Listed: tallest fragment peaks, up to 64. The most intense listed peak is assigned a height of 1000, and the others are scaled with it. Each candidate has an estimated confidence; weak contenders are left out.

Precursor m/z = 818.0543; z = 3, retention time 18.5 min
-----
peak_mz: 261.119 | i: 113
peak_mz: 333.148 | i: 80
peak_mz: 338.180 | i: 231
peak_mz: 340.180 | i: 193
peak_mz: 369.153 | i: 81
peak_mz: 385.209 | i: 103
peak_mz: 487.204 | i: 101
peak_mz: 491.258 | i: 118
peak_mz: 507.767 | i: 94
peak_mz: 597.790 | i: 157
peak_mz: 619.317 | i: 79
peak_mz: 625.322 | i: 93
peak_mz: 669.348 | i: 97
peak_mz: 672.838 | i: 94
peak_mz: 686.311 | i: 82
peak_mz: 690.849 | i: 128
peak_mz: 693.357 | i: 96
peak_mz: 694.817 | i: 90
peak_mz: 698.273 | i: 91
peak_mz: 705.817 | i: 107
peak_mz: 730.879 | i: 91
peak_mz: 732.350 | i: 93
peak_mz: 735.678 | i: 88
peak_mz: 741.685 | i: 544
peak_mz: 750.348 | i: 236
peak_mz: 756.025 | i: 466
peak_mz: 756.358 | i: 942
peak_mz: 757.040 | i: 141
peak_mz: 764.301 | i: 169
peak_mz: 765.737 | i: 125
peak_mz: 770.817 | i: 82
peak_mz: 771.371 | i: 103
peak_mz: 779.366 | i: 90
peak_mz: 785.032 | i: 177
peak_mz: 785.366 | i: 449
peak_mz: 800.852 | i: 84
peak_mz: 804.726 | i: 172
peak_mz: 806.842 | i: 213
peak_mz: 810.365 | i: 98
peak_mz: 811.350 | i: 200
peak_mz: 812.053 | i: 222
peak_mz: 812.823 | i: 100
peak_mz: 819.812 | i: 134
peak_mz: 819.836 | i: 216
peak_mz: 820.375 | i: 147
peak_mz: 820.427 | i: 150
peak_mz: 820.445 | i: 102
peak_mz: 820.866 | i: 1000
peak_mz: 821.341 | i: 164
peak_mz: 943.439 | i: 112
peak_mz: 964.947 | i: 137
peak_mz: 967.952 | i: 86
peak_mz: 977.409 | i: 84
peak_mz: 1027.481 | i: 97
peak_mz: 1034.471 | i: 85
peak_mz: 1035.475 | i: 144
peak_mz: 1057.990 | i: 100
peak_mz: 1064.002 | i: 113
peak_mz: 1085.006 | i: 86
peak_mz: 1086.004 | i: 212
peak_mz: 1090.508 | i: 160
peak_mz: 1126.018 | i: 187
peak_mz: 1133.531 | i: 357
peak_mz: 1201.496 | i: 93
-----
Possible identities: no confident match
Measured neutral mass: 2451.141 Da

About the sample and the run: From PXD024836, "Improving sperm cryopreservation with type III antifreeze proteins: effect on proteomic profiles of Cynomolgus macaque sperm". Conditions of this sample: organism: Macaca fascicularis; material: sperm. For digestion, trypsin was used. MS instrument: timsTOF Pro.